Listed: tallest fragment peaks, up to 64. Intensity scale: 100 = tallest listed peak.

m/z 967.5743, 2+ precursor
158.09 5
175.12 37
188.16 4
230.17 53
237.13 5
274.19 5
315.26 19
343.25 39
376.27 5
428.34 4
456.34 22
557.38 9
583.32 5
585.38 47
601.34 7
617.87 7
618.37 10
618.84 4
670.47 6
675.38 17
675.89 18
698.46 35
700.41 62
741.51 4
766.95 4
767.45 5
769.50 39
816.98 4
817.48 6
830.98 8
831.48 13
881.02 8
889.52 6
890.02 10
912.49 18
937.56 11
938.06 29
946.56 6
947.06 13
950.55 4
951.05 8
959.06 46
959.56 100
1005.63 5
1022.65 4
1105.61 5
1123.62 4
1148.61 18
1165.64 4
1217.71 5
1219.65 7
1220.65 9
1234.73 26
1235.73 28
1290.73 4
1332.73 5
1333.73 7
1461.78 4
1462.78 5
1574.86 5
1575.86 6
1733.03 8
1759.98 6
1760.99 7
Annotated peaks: y(1) +R 175.12; y(2) +V 274.19; y(5) +AQQ 601.34; y(6) +V 700.41; y(8) +PD 912.49; y(10) +PR 1165.64; y(10)²⁺ 583.32; y(11)²⁺ +A 618.84; y(12)²⁺ +L 675.38; b(1) +[+229.1629]-L 343.25; b(2) +L 456.34; b(3) +E 585.38; b(4) +L 698.46; b(5) +A 769.50; b(7) +PR 1022.65; b(9) +PD 1234.73; b(9)²⁺ 617.87; b(12)²⁺ +VAQ 766.95; b(13)²⁺ +Q 830.98; y(1)-NH3 158.09; y(10)-NH3 1148.61; y(11)-NH3 1219.65; y(12)-NH3 1332.73; y(13)-NH3 1461.78; y(14)-NH3 1574.86; b(7)-NH3 1005.63; b(9)-NH3 1217.71; a(1) 315.26; a(2) 428.34; a(3) 557.38; a(4) 670.47; a(5) 741.51; p-NH3²⁺ 959.06; cleaved tag 230.17; b(9)²⁺+i 618.37; y(12)²⁺+i 675.89; b(12)²⁺+i 767.45; b(13)²⁺+i 831.48; p-NH3²⁺+i 959.56; y(11)-NH3+i 1220.65; b(9)+i 1235.73; y(12)-NH3+i 1333.73; y(13)-NH3+i 1462.78; y(14)-NH3+i 1575.86
Candidate sequences:
* [+229.1629]-LLELAPRPDVAQQVR, probability 99%
Formula: C83[13C]4H149N24[15N]O24
Monoisotopic mass: 1933.1312 Da
Precursor error: +1.5 ppm
Intensity explained: 84%
Bonds covered: 11 of 14
Protein: Coatomer subunit alpha (alphaCOP, O77285)
Order not shown by the fragments: P6-R7, P8-D9, A11-Q12

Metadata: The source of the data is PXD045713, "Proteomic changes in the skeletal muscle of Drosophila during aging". In terms of species, the sample is from Drosophila melanogaster. Conditions of this sample: run type: fraction series; strain: w1118; material: thorax (skeletal muscle), male; mixed conditions: age 1 week and 8 weeks; fraction: 4. Digestion was done with trypsin. Which instrument and fragmentation? Orbitrap Fusion and HCD.